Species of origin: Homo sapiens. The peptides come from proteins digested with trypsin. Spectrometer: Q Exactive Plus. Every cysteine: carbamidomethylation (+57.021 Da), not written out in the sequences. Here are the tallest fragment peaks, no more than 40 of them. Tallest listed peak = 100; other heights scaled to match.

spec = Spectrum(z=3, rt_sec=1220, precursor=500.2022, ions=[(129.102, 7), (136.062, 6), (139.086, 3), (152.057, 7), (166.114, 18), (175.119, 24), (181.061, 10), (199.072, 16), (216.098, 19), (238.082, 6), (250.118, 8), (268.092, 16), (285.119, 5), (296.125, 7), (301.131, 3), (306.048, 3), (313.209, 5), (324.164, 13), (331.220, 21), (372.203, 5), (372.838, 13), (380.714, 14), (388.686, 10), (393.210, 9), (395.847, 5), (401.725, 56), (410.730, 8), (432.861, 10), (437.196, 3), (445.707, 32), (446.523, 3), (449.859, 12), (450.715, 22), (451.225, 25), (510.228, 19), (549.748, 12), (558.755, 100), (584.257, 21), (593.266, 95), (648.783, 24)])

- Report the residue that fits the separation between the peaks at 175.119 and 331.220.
  Difference 156.101, in line with arginine (R) (residue mass 156.101).

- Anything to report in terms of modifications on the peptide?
  Yes. Modification list: phosphorylation on S3.

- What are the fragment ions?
  175.119  y1 +R
331.220  y2 +R
166.114  y2++
324.164  y5++ +SND
388.686  y6++ +E
445.707  y7++ +N
510.228  y8++ +E
558.755  y9++ +P
372.838  y9+++
216.098  b2 +SQ
313.209  y2-H2O
437.196  y7-NH3++
549.748  y9-H2O++
593.266  y10-H3PO4++
199.072  b2-NH3
285.119  b3-H3PO4

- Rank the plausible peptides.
  1. SQS[Phospho]PENESNDRR | confident